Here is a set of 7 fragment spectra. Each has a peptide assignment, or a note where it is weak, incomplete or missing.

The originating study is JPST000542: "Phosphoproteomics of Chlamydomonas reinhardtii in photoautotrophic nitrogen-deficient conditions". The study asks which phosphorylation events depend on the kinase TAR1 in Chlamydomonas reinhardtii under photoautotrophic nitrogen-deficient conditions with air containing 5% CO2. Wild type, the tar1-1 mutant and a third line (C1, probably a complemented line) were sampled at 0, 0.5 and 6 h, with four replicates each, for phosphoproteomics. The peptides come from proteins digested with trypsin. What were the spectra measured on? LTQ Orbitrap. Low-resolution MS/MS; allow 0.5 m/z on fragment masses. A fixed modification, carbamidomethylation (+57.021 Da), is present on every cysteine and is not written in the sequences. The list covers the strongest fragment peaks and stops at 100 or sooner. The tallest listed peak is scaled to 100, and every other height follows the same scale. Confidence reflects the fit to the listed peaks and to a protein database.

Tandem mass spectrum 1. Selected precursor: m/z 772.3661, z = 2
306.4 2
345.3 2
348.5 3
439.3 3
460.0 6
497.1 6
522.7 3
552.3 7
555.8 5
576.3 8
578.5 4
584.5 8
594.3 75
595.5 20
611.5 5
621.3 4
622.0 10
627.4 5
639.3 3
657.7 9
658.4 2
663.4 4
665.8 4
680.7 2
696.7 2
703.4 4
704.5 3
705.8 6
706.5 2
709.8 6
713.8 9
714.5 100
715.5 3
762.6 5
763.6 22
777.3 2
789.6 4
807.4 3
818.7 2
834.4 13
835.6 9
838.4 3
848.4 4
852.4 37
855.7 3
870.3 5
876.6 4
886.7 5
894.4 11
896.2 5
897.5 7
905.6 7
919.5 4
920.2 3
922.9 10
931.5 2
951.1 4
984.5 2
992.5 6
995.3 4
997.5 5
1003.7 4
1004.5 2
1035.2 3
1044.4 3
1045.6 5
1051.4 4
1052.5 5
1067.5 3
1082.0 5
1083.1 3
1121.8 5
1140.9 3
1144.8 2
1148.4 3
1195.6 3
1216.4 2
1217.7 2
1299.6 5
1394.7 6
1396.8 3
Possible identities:
- LPGAGGVSGSS[Phospho]PPPGAR, probability 80%
- LPGAGGVSGS[Phospho]SPPPGAR, probability 15%
Too few site-determining ions to place the modification firmly.
Assigned peaks for the leading candidate: [(594.3, "y6"), (848.4, "y8"), (992.5, "y10"), (1148.4, "y12"), (552.3, "b7"), (639.3, "b8"), (576.3, "y6-H2O"), (663.4, "y7-H3PO4"), (807.4, "y9-H3PO4"), (894.4, "y10-H3PO4"), (621.3, "b8-H2O"), (852.4, "b11-H3PO4"), (763.6, "prec-H2O++"), (595.5, "y6 M+1")]

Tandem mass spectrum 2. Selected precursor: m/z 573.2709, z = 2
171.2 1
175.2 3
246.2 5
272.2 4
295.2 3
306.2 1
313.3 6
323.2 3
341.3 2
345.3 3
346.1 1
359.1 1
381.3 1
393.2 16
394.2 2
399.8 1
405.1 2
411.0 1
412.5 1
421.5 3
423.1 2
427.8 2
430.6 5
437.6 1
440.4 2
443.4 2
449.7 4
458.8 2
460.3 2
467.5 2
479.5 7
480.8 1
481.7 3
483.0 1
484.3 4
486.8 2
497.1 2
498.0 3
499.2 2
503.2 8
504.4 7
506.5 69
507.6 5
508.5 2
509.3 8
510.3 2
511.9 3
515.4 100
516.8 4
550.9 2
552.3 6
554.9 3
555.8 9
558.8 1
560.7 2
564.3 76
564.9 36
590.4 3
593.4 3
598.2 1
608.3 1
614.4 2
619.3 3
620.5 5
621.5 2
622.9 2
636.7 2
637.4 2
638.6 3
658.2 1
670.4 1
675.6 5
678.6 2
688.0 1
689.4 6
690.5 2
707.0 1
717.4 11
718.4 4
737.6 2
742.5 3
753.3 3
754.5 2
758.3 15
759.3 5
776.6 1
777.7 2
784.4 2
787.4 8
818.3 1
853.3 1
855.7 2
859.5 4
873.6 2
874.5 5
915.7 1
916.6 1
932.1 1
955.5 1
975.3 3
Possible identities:
- LGTSS[Phospho]VQFAR, probability 98%
PTMs: phosphorylation on S5
Chemical formula: C46H77N14O18P
Precursor mass error: -0.5 ppm
Assigned peaks: [(175.2, "y1"), (246.2, "y2"), (393.2, "y3"), (620.5, "y5"), (787.4, "y6"), (874.5, "y7"), (516.8, "y9++"), (272.2, "b3"), (753.3, "b7"), (503.2, "y4-H2O"), (689.4, "y6-H3PO4"), (341.3, "b4-H2O"), (509.3, "b5-NH3"), (873.6, "b9-H3PO4"), (564.3, "prec-H2O++"), (510.3, "b5-NH3 M+1"), (621.5, "y5 M+1"), (690.5, "y6-H3PO4 M+1")]

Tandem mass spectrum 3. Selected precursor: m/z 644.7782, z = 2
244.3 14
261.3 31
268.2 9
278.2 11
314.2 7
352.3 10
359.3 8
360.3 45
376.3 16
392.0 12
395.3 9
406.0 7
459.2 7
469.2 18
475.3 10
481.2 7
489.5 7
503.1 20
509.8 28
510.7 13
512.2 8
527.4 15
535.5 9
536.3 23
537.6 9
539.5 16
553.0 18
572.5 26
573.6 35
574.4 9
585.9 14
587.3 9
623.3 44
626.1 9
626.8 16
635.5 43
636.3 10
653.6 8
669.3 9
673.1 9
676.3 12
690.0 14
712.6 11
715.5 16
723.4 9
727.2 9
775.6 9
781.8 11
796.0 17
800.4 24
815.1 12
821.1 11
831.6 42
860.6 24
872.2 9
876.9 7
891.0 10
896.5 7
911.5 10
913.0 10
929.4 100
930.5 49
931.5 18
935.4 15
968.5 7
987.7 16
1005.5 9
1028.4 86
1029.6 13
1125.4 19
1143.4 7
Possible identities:
- M[Oxidation]LVGS[Phospho]DTIDNK, probability 55%
- M[Oxidation]LVGSDT[Phospho]IDNK, probability 40%
Too few site-determining ions to place the modification firmly.
Assigned peaks for the leading candidate: [(376.3, "y3"), (489.5, "y4"), (872.2, "y7"), (929.4, "y8"), (360.3, "b3"), (800.4, "b7"), (831.6, "y8-H3PO4"), (261.3, "y2 or b2"), (1028.4, "y9 or b9"), (635.5, "prec-H2O++"), (930.5, "y8 M+1")]

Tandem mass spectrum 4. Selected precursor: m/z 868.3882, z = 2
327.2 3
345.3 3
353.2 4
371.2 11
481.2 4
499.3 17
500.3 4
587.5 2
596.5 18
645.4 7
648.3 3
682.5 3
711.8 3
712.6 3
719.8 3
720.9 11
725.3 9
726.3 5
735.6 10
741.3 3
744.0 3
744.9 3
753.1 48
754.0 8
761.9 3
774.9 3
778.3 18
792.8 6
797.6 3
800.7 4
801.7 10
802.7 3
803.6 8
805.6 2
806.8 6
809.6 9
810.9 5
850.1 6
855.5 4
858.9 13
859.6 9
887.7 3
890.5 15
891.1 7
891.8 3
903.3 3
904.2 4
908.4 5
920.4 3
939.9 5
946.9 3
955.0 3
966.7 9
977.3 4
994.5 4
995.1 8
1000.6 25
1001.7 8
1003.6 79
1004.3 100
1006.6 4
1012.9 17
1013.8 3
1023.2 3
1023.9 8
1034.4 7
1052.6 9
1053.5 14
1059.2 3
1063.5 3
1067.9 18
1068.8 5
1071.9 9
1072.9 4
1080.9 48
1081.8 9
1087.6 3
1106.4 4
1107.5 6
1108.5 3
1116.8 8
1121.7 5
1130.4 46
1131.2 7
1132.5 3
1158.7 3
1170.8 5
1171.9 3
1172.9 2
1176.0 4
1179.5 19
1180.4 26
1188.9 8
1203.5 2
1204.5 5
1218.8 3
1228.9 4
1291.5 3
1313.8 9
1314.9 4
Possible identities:
- LLAFSGLGGSASS[Phospho]PS[Phospho]PK, probability 35%
- LLAFSGLGGSAS[Phospho]SPS[Phospho]PK, probability 25%
- LLAFSGLGGS[Phospho]ASSPS[Phospho]PK, probability 15%
- LLAFSGLGGSAS[Phospho]S[Phospho]PSPK, probability 10%
Too few site-determining ions to place the modification firmly.
Assigned peaks for the leading candidate: [(920.4, "y8"), (977.3, "y9"), (1034.4, "y10"), (1204.5, "y12"), (1291.5, "y13"), (1106.4, "y12-H3PO4"), (1130.4, "y11-NH3 or b13-H3PO4"), (859.6, "prec-H2O++")]

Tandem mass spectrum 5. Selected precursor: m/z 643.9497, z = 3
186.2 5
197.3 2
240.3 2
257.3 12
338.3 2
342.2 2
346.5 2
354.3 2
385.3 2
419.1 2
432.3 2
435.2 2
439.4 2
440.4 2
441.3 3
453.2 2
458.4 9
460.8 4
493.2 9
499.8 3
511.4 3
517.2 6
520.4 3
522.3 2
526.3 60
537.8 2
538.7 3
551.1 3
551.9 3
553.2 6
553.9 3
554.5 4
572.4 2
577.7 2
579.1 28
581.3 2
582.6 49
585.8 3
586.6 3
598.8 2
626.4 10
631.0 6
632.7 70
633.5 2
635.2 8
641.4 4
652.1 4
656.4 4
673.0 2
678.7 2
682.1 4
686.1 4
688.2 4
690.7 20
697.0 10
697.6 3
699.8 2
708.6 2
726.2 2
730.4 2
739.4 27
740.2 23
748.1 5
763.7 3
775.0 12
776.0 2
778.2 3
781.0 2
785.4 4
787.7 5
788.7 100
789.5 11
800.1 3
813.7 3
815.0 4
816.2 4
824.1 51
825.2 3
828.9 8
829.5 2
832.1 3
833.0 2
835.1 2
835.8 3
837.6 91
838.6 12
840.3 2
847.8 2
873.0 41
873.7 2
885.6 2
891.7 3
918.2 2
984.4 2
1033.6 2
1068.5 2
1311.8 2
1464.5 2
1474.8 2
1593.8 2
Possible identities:
- GQAPVS[Phospho]PSHISHNPS[Phospho]VR, probability 70%
- GQAPVS[Phospho]PSHIS[Phospho]HNPSVR, probability 20%
Too few site-determining ions to place the modification firmly.
Assigned peaks for the leading candidate: [(441.3, "y3"), (739.4, "y12++"), (493.2, "y12+++"), (788.7, "y13++"), (526.3, "y13+++"), (837.6, "y14++"), (873.0, "y15++"), (582.6, "y15+++"), (186.2, "b2"), (453.2, "b5"), (697.0, "b13++"), (635.2, "y5-NH3"), (690.7, "y12-H3PO4++"), (824.1, "y15-H3PO4++"), (257.3, "b3 or y2-NH3")]

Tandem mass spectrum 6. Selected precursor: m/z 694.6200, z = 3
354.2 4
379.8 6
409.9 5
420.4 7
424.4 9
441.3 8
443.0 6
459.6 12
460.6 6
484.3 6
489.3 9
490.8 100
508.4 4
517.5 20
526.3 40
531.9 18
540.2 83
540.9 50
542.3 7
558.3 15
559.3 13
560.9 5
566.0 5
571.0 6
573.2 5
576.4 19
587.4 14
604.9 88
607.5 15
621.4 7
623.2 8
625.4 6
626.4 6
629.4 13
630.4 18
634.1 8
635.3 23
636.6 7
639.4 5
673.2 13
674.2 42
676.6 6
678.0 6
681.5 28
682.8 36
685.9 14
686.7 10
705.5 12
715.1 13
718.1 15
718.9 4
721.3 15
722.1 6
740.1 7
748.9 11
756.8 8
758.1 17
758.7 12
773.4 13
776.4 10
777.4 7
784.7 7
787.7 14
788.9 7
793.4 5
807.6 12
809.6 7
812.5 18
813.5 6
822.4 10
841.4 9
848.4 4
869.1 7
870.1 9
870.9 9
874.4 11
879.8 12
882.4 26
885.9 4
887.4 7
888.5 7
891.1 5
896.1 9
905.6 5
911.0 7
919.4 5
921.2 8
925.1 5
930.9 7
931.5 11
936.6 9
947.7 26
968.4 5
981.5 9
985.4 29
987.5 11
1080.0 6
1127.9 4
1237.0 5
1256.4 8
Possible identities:
- [Acetyl]-AQTHHTM[Oxidation]DVESLSS[Phospho]SEGK, probability 45%
- [Acetyl]-AQTHHTM[Oxidation]DVESLSSS[Phospho]EGK, probability 40%
- [Acetyl]-AQTHHTM[Oxidation]DVESLS[Phospho]SSEGK, probability 10%
Too few site-determining ions to place the modification firmly.
Assigned peaks for the leading candidate: [(420.4, "y4"), (587.4, "y5"), (674.2, "y6"), (874.4, "y8"), (682.8, "y12++"), (921.2, "y16++"), (490.8, "b8++"), (540.2, "b9++"), (604.9, "b10++"), (489.3, "y5-H3PO4"), (576.4, "y6-H3PO4"), (776.4, "y8-H3PO4"), (905.6, "y9-H3PO4"), (634.1, "y12-H3PO4++"), (848.4, "b7-NH3"), (891.1, "b16-H3PO4++"), (919.4, "b17-H3PO4++")]

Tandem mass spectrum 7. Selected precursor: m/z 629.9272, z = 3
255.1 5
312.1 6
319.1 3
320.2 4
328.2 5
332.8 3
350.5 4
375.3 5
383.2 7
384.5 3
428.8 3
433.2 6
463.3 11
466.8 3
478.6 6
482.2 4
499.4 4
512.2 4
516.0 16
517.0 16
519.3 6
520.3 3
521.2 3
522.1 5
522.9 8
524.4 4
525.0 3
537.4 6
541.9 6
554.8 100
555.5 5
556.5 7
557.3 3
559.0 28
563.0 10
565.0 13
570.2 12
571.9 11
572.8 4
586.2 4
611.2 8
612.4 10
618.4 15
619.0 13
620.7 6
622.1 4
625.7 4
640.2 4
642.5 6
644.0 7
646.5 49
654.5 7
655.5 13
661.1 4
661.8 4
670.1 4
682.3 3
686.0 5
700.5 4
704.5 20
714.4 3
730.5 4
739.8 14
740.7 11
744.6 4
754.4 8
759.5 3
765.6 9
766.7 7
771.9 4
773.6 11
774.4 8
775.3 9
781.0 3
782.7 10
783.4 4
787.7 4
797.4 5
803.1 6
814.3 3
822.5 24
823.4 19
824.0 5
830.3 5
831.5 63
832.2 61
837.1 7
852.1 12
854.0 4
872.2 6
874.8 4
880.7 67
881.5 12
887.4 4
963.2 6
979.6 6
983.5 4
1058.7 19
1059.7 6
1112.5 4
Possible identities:
- GAGGS[Phospho]AS[Phospho]SLDSLAHCLPK, probability 65%
- GAGGS[Phospho]ASS[Phospho]LDSLAHCLPK, probability 30%
Too few site-determining ions to place the modification firmly.
Assigned peaks for the leading candidate: [(654.5, "y5"), (704.5, "y12++"), (739.8, "y13++"), (852.1, "y15++"), (880.7, "y16++"), (611.2, "y17+++"), (655.5, "y12-H3PO4++"), (831.5, "y16-H3PO4++"), (554.8, "y16-H3PO4+++"), (312.1, "b5-H3PO4"), (383.2, "b6-H3PO4"), (822.5, "b17-H3PO4++")]